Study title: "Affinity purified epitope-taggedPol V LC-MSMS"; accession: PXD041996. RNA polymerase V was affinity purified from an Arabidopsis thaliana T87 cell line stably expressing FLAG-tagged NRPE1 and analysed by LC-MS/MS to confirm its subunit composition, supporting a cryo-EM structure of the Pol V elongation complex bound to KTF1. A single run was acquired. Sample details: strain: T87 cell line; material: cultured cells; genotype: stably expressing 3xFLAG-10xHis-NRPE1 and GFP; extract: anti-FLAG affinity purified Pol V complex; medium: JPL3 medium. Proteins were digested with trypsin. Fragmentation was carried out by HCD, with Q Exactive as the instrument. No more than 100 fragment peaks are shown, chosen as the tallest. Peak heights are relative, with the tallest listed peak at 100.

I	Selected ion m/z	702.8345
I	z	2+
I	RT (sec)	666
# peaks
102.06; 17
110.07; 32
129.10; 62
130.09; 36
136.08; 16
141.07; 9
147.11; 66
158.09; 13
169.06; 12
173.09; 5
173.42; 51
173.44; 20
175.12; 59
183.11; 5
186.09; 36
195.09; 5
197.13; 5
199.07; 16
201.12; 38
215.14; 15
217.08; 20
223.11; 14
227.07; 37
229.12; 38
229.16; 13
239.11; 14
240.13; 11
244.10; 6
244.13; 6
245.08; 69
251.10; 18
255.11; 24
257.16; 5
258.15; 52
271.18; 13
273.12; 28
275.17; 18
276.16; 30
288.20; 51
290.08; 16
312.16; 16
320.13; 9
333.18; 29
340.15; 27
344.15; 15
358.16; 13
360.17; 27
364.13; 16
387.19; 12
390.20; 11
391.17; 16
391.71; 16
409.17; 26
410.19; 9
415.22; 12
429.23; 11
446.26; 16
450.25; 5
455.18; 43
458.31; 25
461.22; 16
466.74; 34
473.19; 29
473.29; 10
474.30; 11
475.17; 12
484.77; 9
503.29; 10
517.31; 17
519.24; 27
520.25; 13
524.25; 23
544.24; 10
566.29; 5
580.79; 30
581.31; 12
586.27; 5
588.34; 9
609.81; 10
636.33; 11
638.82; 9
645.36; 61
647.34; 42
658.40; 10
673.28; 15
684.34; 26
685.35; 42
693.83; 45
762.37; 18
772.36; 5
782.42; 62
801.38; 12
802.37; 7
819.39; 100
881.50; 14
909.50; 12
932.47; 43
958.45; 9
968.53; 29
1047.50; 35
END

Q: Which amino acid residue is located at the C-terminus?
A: K = lysine.

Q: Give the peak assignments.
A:
  102.06 a1
  129.10 y1-H2O
  130.09 y1-NH3
  147.11 y1
  217.08 a2
  227.07 b2-H2O
  245.08 b2
  258.15 y2-H2O
  276.16 y2
  340.15 b3-H2O
  344.15 int. DLD
  358.16 b3
  387.19 y3-H2O
  410.19 y7++
  455.18 b4-H2O
  466.74 y8++
  473.19 b4
  519.24 y4
  524.25 y9++
  580.79 y10++
  586.27 b5
  647.34 y5
  693.83 p-H2O++
  762.37 y6
  801.38 y7-H2O
  819.39 y7
  932.47 y8
  1047.50 y9

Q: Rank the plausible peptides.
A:
#1 EDLDLGDKNEEK - 90%
Apparently also in the isolation window: ANSYSVHGAALGEK, 2+, precursor 702.35. Ions: b2 186.09, b3 273.12, y3 333.18, y4 446.26, y7 645.36, y8 782.42